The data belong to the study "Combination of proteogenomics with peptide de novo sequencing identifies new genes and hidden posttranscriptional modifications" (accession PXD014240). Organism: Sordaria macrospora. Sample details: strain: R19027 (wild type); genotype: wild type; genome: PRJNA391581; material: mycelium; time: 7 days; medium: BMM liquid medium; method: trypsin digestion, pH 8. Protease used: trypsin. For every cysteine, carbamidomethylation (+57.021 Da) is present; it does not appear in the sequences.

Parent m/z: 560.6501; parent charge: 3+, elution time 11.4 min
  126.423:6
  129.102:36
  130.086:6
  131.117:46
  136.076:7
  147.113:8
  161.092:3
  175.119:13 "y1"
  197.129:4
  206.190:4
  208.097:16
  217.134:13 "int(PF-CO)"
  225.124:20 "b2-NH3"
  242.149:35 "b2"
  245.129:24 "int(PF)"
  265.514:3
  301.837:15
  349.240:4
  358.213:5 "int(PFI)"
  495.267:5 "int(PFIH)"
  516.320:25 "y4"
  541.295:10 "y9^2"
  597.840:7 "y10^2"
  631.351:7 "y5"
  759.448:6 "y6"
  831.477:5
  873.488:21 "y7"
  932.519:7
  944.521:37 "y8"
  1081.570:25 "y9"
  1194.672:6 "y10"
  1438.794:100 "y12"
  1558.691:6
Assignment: LQPFIHANKDKVNR
Match probability: 99%
Elemental formula: C75H122N24O20 | Monoisotopic mass: 1678.9267 Da | Error: +1.0 ppm | Matched intensity: 67% | Bonds covered: 9 of 13 | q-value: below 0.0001 | From protein: Ras-GAP domain-containing protein (SMACR_06397, A0A8S8ZC67) | Protein positions: 415-428